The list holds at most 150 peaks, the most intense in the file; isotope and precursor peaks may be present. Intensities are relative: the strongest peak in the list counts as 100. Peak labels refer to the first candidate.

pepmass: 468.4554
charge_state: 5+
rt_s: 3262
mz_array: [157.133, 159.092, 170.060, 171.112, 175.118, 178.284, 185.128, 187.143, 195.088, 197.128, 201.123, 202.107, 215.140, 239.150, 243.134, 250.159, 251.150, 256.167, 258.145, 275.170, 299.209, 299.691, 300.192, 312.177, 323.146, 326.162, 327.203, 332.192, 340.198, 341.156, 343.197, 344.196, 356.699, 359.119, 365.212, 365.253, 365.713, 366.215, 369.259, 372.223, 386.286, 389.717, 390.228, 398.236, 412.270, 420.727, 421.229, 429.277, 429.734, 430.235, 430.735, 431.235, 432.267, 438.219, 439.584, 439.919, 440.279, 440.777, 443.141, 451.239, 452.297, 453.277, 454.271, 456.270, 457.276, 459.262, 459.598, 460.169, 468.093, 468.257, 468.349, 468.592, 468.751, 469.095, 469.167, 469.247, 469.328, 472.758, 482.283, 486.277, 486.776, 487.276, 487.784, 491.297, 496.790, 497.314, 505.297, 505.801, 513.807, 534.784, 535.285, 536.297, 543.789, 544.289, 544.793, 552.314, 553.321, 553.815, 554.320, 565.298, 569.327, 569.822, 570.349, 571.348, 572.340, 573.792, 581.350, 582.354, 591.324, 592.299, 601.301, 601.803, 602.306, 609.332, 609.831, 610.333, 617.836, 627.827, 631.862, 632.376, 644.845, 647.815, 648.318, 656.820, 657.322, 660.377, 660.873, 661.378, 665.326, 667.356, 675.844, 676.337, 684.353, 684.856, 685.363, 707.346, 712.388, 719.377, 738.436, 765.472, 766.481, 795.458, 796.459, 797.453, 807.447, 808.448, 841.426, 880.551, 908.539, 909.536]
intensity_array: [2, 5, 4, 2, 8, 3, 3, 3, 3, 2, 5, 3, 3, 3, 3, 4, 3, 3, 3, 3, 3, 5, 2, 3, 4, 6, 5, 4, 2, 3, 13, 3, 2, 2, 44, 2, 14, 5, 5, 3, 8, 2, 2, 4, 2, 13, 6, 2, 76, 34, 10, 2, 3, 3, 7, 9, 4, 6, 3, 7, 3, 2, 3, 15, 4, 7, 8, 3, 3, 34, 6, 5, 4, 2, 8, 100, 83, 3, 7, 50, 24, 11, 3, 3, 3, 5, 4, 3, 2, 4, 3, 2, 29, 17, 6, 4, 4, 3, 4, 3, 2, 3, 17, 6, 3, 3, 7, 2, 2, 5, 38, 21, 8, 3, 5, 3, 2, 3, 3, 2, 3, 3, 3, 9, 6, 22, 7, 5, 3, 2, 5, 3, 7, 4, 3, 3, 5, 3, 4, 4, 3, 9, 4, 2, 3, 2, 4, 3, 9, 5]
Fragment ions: 175.118 y1 +R; 250.159 y4^2 +RPA; 299.691 y5^2 +V; 365.212 y6^2 +M; 429.734 y7^2 +E; 486.277 y8^2 +L; 543.789 y9^2 +D; 601.301 y10^2 +D; 665.326 y11^2 +Q; 431.235 y17^5; 456.270 b3 +WRI; 795.458 b5 +PK(gg); 398.236 b5^2; 908.539 b6 +L; 505.297 b7^2 +T; 569.327 b8^2 +Q; 684.353 b10^2 +DD; 482.283 y4-17; 581.350 y5-17; 712.388 y6-17; 356.699 y6-17^2; 841.426 y7-17; 420.727 y7-18^2; 534.784 y9-18^2; 592.299 y10-18^2; 656.820 y11-17^2; 707.346 y12-17^2; 326.162 b2-17; 536.297 b4-17; 389.717 b5-17^2; 496.790 b7-17^2; 617.836 b9-18^2; 675.844 b10-17^2; 880.551 a6; 187.143 int. LT-28; 197.128 int. LT-18; 215.140 int. LT; 243.134 int. LE; 340.198 int. PK(gg); 343.197 int. LTQ; 359.119 int. QDD; 453.277 int. IPK(gg); 457.276 int. K(gg)LT; 460.169 int. TQDD; 159.092 imm. W; 300.192 y5^2 13C; 365.713 y6^2 13C; 366.215 y6^2 13C2; 421.229 y7-18^2 13C; 430.235 y7^2 13C; 430.735 y7^2 13C2; 486.776 y8^2 13C; 487.276 y8^2 13C2; 505.801 b7^2 13C; 535.285 y9-18^2 13C; 544.289 y9^2 13C; 544.793 y9^2 13C2; 582.354 y5-17 13C; 601.803 y10^2 13C; 602.306 y10^2 13C2; 657.322 y11-17^2 13C; 684.856 b10^2 13C; 685.363 b10^2 13C2; 796.459 b5 13C; 909.536 b6 13C
Candidates: {"WRIPK(gg)LTQDDLEMVRPAR": "firm"}
Modified residues: a diglycine remnant of ubiquitin on K5
Chemical formula: C102H168N32O29S
Calculated monoisotopic mass: 2337.2376 Da
Intensity explained: 53%
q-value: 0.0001
Neutral mass: 2337.241 Da

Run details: The sample analysed here came from Mus musculus. The study asks whether the muscle-specific E3 ubiquitin ligase MuRF1 is required for muscle wasting caused by pancreatic cancer. Wild-type and MuRF1 knockout mice received orthotopic KPC pancreatic tumor cells or saline (sham), and tibialis anterior muscles were collected over tumor progression. This dataset covers the ubiquitinome, measured on pooled muscle samples per group. Sample details: material: tibialis anterior muscle (pooled); extract: diGly (K-ε-GG) ubiquitin remnant peptide enrichment. Proteolysis: trypsin. The measurements used Orbitrap Fusion Lumos as the mass spectrometer and HCD for fragmentation.